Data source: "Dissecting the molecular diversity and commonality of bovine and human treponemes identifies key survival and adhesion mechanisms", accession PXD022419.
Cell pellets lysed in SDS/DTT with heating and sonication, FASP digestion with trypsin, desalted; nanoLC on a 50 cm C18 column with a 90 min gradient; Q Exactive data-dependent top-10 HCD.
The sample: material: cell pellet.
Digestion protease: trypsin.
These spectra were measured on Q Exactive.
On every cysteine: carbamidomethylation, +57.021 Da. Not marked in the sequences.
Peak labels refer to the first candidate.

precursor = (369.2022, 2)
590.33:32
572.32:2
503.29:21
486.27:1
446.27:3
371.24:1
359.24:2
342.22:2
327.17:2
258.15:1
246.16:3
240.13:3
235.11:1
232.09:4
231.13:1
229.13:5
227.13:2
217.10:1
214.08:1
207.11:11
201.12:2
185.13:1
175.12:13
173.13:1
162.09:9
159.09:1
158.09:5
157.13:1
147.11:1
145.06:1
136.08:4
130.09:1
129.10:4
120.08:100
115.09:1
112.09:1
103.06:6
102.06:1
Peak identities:
y1	175.12
y2	246.16
y3	359.24
y4	446.27
y5	503.29
y6	590.33
b2	235.11
y1-NH3	158.09
y2-NH3	229.13
y3-NH3	342.22
y6-H2O	572.32
b2-H2O	217.10
a2	207.11
internal SG	145.06
internal LA-CO	157.13
internal SL-CO	173.13
internal LA	185.13
internal SL	201.12
internal SGS-H2O	214.08
internal SGS	232.09
internal GSL-H2O	240.13
internal GSL	258.15
imm. R-NH3	112.09
imm. F	120.08
Ranked matches: {"FSGSLAR": 0.99}
Modified residues: none | Molecular formula: C32H52N10O10 | Calculated mass: 736.3868 Da | Precursor mass error: +4.1 ppm | Cleavages seen: 6 of 6 | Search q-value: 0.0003 | Protein: Protein-export membrane protein SecF (secF, A0AA87NSH6) | Order taken from the database: none